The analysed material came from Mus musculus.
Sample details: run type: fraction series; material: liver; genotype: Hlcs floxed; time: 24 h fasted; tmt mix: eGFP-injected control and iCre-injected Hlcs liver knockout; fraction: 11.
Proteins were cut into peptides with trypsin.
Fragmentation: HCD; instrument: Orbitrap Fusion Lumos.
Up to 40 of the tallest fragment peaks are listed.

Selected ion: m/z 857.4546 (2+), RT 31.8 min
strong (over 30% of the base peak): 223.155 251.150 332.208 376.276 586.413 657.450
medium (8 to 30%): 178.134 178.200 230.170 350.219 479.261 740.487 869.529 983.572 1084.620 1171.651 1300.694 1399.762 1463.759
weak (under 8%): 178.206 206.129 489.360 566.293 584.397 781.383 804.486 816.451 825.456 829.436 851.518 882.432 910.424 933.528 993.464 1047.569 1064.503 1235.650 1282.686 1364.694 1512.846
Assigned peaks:
y3: 586.413
b2: 251.150
a2: 223.155
b3-H2O: 332.208
y1: 376.276
y4: 657.450
y11-CH4SO: 1399.762
y5-CH4SO: 740.487
y10-CH4SO: 1300.694
b3: 350.219
y9-CH4SO: 1171.651
whole tag: 230.170
b4: 479.261
y7-CH4SO: 983.572
y8-CH4SO: 1084.620
y6-CH4SO: 869.529
y11: 1463.759
y9: 1235.650
b8: 910.424
b5: 566.293
y2: 489.360
y5: 804.486
b10-CH4SO: 1064.503
y12-CH4SO: 1512.846
y10: 1364.694
b9-CH4SO: 993.464
y6: 933.528
precursor-CH4SO 2+: 825.456
b7: 781.383
y7: 1047.569
a8: 882.432
Shortlist:
  HLVESTNEM[Oxidation]APLK[TMT6plex] | 99%
Modified residues: oxidation on M9 and a TMT 6/10/11-plex tag on K13
Precursor mass error: -1.4 ppm
Share of listed intensity explained: 90%